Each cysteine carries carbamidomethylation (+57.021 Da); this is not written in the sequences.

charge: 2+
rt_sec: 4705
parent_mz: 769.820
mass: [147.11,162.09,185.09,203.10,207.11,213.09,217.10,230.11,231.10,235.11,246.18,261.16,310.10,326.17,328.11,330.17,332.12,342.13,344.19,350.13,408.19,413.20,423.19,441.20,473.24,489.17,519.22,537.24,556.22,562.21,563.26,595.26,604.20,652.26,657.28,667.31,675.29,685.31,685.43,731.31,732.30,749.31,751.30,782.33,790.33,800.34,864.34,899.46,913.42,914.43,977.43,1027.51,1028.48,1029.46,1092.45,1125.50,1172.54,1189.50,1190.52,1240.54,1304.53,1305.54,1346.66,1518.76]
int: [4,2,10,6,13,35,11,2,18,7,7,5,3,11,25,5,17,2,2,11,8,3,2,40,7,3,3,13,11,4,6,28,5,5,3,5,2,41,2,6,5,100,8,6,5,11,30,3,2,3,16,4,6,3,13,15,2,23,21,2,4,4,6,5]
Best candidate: FSDPDLDPDEM(+15.99)NK
ID confidence: very strong, 99%
Modified residues: oxidation on M11; Formula: C64H95N15O27S; Explained intensity: 79%; Bond coverage: 11 of 12; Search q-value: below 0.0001; Source protein: Energy-dependent translational throttle protein EttA (ettA, A0A1Z3NA05); Protein positions: 112-124; Stretches of unproven order: F1-S2
Interpreted peaks: y1 = 147.11 | y2 = 261.16 | y3 = 408.19 | y4 = 537.24 | y5 = 652.26 | y6 = 749.31 | y7 = 864.34 | y8 = 977.43 | y9 = 1092.45 | y10 = 1189.50 | y10++ = 595.26 | y11 = 1304.53 | b2 = 235.11 | b3 = 350.13 | b5 = 562.21 | b6 = 675.29 | b7 = 790.33 | y3-CH4SO = 344.19 | y4-CH4SO = 473.24 | y4-H2O = 519.22 | y6-CH4SO = 685.31 | y6-H2O = 731.31 | y7-CH4SO = 800.34 | y8-CH4SO = 913.42 | y10-CH4SO = 1125.50 | y10-CH4SO++ = 563.26 | y11-CH4SO = 1240.54 | b2-H2O = 217.10 | b3-H2O = 332.12 | b6-H2O = 657.28 | a2 = 207.11 | internal-DP-CO = 185.09 | internal-DP = 213.09 | internal-PDL = 326.17 | internal-DPD = 328.11 | internal-PDE = 342.13 | internal-DPDL = 441.20 | internal-PDEM(+15.99) = 489.17

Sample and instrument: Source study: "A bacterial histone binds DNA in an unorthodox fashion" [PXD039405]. Experimental condition: organism: Bdellovibrio bacteriovorus; material: cells; extract: whole cell extract; method: Q Exactive, HCD, 120 min gradient. Proteins were subjected to digestion with trypsin. Ion dissociation was performed by HCD.